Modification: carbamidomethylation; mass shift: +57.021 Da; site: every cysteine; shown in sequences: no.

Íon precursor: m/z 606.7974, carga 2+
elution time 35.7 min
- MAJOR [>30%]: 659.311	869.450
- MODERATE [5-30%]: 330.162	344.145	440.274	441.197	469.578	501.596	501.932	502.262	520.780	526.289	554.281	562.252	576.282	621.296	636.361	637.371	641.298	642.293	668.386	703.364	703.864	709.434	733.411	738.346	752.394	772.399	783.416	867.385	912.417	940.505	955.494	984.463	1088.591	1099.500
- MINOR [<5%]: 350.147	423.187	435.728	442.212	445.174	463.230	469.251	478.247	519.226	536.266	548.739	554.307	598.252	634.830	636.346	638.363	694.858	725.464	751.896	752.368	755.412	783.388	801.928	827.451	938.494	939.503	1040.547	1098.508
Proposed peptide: IDDPLPGTNDR (confident, 99%)
Mods: none | Theoretical neutral mass: 1211.5782 Da | Precursor mass error: +1.7 ppm | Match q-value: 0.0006 | Observed mass: 1211.580 Da | Order taken from the database: G7-R11
Peaks accounted for: 562.252 = y5 | 659.311 = y6 | 330.162 = y6++ | 772.399 = y7 | 869.450 = y8 | 984.463 = y9 | 1099.500 = y10 | 344.145 = b3 | 441.197 = b4 | 554.281 = b5 | 641.298 = y6-H2O | 642.293 = y6-NH3 | 423.187 = b4-H2O | 536.266 = b5-H2O | 526.289 = a5

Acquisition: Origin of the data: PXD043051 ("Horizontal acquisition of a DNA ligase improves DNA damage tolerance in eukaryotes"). The sample originates from Adineta vaga. Experimental condition: material: whole animal soluble protein extract. The protein sample was treated with trypsin for digestion. Measured on timsTOF Pro.